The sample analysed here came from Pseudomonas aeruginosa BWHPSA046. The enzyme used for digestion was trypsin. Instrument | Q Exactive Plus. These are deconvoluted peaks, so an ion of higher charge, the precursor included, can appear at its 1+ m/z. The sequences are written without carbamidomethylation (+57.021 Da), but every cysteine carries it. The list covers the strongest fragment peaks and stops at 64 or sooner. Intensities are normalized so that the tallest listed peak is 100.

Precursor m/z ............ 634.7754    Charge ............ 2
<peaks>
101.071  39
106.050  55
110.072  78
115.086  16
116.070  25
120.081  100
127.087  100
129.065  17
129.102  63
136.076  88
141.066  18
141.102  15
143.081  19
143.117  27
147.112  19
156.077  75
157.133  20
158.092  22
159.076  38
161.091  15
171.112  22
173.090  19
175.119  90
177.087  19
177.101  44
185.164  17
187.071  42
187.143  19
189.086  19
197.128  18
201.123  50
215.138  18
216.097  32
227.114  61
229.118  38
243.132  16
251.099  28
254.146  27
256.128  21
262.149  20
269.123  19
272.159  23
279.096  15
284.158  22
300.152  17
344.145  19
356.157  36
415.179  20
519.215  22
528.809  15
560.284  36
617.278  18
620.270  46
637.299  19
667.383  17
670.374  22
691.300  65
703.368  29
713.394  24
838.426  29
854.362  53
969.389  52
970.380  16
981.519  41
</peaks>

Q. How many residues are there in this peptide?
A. 11 amino acid residues.

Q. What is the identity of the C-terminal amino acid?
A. Residue: histidine (H).

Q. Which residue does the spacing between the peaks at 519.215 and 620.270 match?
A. The residue matching the gap of 101.055 is threonine (T), residue mass 101.048.

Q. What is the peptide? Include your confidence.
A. ADIDYATYEAH
Confidence in the match: near certain

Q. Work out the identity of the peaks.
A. imm Y = 136.076; imm H = 110.072; y1 = 156.077; y6 = 691.300; y2 = 227.114; y7 = 854.362; y8 = 969.389; y5 = 620.270; b2 = 187.071; a2 = 159.076; y3 = 356.157; a3 = 272.159; y4 = 519.215; b4 = 415.179; internal-DID = 344.145; b3 = 300.152

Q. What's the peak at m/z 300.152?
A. m/z 300.152 represents b3, namely the first 3 residues (ADI), charge 1+.

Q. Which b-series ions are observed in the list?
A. b2, b3 and b4.

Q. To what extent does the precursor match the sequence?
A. The theoretical m/z is 634.7751, which gives an error of +0.4 ppm.

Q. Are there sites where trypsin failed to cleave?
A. None.